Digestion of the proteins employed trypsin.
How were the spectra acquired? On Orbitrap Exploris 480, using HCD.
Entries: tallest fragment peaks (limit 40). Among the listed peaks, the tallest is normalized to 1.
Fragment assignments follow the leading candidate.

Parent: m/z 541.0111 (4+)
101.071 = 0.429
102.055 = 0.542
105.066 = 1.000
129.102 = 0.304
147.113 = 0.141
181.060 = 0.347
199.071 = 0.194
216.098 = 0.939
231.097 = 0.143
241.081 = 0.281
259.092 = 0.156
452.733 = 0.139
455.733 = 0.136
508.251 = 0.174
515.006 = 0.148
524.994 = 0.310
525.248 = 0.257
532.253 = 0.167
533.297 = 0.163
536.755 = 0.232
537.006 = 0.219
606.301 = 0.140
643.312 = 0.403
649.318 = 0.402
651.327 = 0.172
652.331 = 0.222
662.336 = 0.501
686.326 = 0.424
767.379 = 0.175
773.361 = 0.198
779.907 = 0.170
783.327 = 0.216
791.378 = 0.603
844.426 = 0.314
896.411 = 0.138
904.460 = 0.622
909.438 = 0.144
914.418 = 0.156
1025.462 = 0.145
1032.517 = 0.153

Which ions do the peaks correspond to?
147.113 y1 +K; 533.297 y4 +EKE; 662.336 y5 +E; 791.378 y6 +E; 904.460 y7 +L; 452.733 y7^2; 1032.517 y8 +Q; 779.907 y12^2; 844.426 y13^2 +E; 606.301 y14^3 +E; 649.318 y15^3 +E; 216.098 b2 +SQ; 129.102 y1-18; 773.361 y6-18; 508.251 y8-17^2; 199.071 b2-17; 536.755 p-17^4; 231.097 int EE-28; 241.081 int EE-18; 259.092 int EE; 101.071 Imm-Q; 102.055 Imm-E; 537.006 p-17^4 13C

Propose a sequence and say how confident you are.
SQEEEERQLQLEEEKEK [confident]

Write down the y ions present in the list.
y1, y4, y5, y6, y7, y8, y12, y13, y14 and y15.

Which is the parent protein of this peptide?
Cell division protein FtsZ (ftsZ, Q8A262, Bacteroides thetaiotaomicron), residues 336 to 352; the same sequence is also encoded elsewhere (other genes: 2).

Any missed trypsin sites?
The missed-cleavage count is 2, with no cut after R7 and K15.

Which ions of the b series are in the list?
b2.